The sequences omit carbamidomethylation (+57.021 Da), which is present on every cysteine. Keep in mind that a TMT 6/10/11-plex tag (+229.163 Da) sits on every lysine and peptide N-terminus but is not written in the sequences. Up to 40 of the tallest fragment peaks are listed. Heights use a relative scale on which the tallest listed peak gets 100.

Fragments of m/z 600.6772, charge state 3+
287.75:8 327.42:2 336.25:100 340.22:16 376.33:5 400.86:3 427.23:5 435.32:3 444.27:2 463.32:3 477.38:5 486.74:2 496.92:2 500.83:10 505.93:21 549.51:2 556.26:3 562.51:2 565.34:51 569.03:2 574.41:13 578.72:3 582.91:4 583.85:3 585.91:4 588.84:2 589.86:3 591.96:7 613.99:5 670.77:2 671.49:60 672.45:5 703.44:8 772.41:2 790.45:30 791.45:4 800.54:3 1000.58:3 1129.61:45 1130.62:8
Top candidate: TADSVSPLEPPTK
P(correct): 0.99
Modified residues: only the fixed ones; Elemental formula: C74[13C]8H136N16[15N]2O26; Error: +0.9 ppm; Cleavages seen: 8 of 12; Protein match: Synergin gamma (SYNRG, Q9UMZ2); Residues: 575-587; Precursor neutral mass: 1799.010 Da
Labelled peaks:
287.75 8 y3(2+)
327.42 2 ?
336.25 100 y4(2+)
340.22 16 ?
376.33 5 y1
400.86 3 y5(2+)
427.23 5 ?
435.32 3 b7-H2O(2+)
444.27 2 b7(2+)
463.32 3 ?
477.38 5 y2
486.74 2 ?
496.92 2 y7-H2O(2+)
500.83 10 b8(2+)
505.93 21 y7(2+)
549.51 2 y8(2+)
556.26 3 ?
562.51 2 ?
565.34 51 b9(2+)
569.03 2 ?
574.41 13 y3
578.72 3 ?
582.91 4 ?
583.85 3 ?
585.91 4 ?
588.84 2 ?
589.86 3 y9-H2O(2+)
591.96 7 ?
613.99 5 b10(2+)
670.77 2 ?
671.49 60 y4
672.45 5 y4 M+1
703.44 8 b5
772.41 2 b6-H2O
790.45 30 b6
791.45 4 b6 M+1
800.54 3 y5
1000.58 3 b8
1129.61 45 b9
1130.62 8 b9 M+1

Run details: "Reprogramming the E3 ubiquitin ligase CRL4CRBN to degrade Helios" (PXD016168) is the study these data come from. Source species: Homo sapiens. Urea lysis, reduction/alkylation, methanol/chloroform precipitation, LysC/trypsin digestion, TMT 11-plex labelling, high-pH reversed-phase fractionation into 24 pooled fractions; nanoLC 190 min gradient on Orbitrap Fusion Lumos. Conditions of this sample: run type: fraction series; strain: Jurkat; material: cells; health: T-cell acute lymphoblastic leukemia cell line; time: 4 hours; tmt channels: vehicle (DMSO) x3, ALV1 1 µM, ALV2 1 µM; fraction: 23. Protease: trypsin. MS2 spectra: CID, acquired on Orbitrap Fusion Lumos. Expect fragment mass errors of up to 0.5 m/z.